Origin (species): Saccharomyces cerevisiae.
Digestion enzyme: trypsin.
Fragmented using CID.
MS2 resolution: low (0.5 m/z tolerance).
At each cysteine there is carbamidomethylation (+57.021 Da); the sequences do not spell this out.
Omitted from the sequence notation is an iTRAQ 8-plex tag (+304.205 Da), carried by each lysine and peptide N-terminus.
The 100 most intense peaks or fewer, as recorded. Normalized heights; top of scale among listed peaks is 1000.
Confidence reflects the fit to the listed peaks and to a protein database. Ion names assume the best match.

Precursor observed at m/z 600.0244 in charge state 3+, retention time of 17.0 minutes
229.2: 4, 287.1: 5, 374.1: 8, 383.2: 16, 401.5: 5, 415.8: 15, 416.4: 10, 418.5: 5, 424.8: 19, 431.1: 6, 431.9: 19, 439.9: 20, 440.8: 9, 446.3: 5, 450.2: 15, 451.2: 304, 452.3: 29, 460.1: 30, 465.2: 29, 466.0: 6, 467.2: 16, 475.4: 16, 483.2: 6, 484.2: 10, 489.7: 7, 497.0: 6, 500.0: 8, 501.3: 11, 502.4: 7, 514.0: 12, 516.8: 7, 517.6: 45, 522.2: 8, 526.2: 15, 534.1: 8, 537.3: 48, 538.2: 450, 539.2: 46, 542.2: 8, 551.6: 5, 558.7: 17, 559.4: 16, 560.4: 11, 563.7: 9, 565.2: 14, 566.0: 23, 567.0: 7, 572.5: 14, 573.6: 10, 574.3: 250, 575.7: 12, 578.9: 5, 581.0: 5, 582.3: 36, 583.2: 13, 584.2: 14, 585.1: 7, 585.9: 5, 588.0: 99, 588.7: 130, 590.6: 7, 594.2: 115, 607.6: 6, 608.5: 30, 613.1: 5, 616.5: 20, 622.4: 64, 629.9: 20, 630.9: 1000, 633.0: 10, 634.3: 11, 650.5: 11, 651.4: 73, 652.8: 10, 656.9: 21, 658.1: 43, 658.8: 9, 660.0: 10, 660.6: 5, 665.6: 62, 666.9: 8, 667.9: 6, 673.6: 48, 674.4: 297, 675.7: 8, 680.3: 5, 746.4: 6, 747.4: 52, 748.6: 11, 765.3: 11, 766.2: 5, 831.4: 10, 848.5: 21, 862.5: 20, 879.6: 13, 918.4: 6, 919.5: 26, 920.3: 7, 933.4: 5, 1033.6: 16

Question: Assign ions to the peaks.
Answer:
m/z 451.2: y1 +K
m/z 538.2: y2 +S
m/z 651.4: y3 +L
m/z 848.5: b5
m/z 919.5: b6 +A
m/z 460.1: b6^2
m/z 574.3: b8^2 +NN
m/z 630.9: b9^2 +L
m/z 594.2: p-18^3
m/z 452.3: y1 13C
m/z 539.2: y2 13C

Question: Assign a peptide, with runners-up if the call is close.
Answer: EVTITANNLSK (99%)

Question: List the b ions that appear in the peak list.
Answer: b5, b6, b8 and b9.